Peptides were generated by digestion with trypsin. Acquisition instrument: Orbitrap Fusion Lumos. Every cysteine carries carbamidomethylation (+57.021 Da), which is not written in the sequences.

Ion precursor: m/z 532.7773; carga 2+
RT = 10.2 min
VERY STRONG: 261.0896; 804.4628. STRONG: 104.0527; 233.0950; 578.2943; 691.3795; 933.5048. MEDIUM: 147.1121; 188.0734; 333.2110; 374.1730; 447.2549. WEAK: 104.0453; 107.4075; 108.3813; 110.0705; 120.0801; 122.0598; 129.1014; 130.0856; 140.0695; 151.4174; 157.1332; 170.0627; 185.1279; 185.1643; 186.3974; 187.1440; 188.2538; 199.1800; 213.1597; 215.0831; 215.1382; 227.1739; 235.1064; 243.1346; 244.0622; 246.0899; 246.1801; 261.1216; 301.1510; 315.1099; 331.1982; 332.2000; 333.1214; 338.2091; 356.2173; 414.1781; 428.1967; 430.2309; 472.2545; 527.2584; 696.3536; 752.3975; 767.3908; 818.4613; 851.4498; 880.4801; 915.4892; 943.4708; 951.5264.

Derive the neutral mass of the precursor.
1063.540 Da, where the mass equals 2 times (m/z − 1.00728).

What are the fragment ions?
mz,ion
147.1121,y1
246.1801,y2
333.2110,y3
447.2549,y4
578.2943,y5
691.3795,y6
804.4628,y7
933.5048,y8
261.0896,b2
374.1730,b3
129.1014,y1-H2O
130.0856,y1-NH3
430.2309,y4-NH3
915.4892,y8-H2O
233.0950,a2
199.1800,internal LL-CO
215.1382,internal EL-CO
227.1739,internal LL
243.1346,internal EL
246.0899,internal MN
301.1510,internal NSV
315.1099,internal MNS-H2O
333.1214,internal MNS
338.2091,internal ELL-H2O
356.2173,internal ELL
472.2545,internal LLMN
104.0527,immonium M

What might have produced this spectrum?
1. MELLMNSVK, probability 0.99

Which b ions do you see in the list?
b2 and b3.

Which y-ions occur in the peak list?
y1, y2, y3, y4, y5, y6, y7 and y8.

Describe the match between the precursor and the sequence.
Since the calculated m/z is 532.7776, the error works out to -0.5 ppm.

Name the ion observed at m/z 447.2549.
What appears at m/z 447.2549 is y4, namely the last 4 residues (NSVK), charge 1+.